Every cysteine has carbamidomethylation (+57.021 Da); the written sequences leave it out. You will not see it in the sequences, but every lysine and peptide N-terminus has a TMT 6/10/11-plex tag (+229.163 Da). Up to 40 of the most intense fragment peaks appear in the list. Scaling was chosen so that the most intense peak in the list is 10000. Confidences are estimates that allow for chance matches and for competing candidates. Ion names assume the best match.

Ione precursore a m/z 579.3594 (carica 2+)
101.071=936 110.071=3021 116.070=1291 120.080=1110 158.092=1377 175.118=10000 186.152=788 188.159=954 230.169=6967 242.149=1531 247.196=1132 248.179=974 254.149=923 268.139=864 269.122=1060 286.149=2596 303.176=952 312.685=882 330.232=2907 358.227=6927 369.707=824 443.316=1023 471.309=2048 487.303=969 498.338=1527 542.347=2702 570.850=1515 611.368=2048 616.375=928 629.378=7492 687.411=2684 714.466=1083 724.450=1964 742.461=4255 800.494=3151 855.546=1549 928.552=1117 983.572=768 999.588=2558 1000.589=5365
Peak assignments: 175.12 y1+; 303.18 y2+; 616.38 y5+; 687.41 y6+; 800.49 y7+; 358.23 b1+; 471.31 b2+; 542.35 b3+; 629.38 b4+; 742.46 b5+; 855.55 b6+; 158.09 y1-NH3+; 286.15 y2-NH3+; 611.37 b4-H2O+; 724.45 b5-H2O+; 330.23 a1+; 443.32 a2+; 714.47 a5+; 570.85 parent-NH3++; 242.15 IQ internal; 101.07 imm Q; 230.17 tag ion
Rank 1: QIASIIQR
Posterior probability: 99%
Elemental formula: C48[13C]4H93N14[15N]O14; Explained intensity: 72%; Bond coverage: 7 of 7

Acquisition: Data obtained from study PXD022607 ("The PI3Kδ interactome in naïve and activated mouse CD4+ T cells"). Species of origin: Mus musculus. Sample conditions: material: CD4+ T cell blasts; extract: streptavidin affinity purification; mixed: p110δ-AviTag vs control pull-down, unstimulated vs TCR-stimulated. The digesting enzyme was trypsin. Note that the data were acquired on Q Exactive Plus with HCD fragmentation.